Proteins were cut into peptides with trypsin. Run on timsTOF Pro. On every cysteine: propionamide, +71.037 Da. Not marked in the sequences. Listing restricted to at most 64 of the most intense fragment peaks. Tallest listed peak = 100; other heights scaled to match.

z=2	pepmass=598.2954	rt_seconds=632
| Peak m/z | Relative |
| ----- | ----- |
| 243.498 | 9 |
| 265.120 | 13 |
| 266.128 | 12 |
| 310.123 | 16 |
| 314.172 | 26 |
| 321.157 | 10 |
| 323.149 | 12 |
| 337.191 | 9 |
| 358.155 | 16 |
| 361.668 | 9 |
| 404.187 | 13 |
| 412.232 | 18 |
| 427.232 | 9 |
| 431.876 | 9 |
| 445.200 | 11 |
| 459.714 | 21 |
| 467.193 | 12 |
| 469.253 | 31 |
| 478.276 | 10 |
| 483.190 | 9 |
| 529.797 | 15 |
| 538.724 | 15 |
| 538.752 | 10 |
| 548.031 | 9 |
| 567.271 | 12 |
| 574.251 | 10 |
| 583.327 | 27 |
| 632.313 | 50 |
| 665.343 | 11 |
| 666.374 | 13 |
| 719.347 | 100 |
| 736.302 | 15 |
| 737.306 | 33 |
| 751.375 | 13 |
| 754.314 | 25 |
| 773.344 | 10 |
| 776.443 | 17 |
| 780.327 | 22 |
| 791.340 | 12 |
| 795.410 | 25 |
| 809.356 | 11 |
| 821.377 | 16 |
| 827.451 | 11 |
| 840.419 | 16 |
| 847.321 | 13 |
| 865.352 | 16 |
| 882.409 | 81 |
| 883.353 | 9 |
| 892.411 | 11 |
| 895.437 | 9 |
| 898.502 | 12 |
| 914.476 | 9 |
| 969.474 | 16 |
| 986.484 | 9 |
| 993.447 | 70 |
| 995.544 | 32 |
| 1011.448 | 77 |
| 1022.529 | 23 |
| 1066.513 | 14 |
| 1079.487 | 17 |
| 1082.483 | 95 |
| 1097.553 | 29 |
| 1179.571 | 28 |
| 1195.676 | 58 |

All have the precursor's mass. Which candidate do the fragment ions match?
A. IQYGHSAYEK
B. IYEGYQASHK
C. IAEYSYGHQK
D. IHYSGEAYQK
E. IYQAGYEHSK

C. Ion matches (b and y): 1 for A, 1 for B, 8 for C, 1 for D and 1 for E.

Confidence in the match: secure, 99%
Ion assignments: 314.17 = b3, 412.23 = y3, 469.25 = y4, 632.31 = y5, 719.35 = y6, 882.41 = y7, 993.45 = y8-H2O, 1011.45 = y8, 1082.48 = y9